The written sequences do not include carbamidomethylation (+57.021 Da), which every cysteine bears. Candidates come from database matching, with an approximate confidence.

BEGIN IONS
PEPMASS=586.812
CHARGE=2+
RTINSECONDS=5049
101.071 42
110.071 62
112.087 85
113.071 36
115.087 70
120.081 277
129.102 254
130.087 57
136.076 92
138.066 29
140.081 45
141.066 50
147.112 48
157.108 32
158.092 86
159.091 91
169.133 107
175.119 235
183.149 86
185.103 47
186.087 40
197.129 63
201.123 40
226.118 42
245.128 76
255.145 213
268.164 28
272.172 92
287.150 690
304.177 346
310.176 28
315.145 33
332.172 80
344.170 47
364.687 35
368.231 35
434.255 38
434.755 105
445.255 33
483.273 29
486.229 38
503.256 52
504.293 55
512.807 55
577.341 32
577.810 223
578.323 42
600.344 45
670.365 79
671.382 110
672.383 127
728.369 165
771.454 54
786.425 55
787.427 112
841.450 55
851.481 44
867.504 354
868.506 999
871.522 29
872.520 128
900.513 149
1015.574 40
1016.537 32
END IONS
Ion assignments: 175.119 [y1] | 503.256 [y5] | 728.369 [y7] | 364.687 [y7²⁺] | 841.450 [y8] | 332.172 [b2] | 445.255 [b3] | 670.365 [b5] | 157.108 [y1-H2O] | 158.092 [y1-NH3] | 486.229 [y5-NH3] | 315.145 [b2-NH3] | 304.177 [a2] | 577.810 [prec-H2O²⁺] | 101.071 [imm. Q] | 112.087 [imm. R-NH3] | 120.081 [imm. F]
Candidate: [Formyl]-FRLPQPSSGR - 30%
Neutral mass: 1171.609 Da

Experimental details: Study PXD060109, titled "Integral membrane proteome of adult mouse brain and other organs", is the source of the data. The origin of the sample is Mus musculus. Recorded for this sample: genotype: wild type; material: heart; extract: integral membrane fraction (carbonate-extracted); time: adult. Digestion protease: trypsin.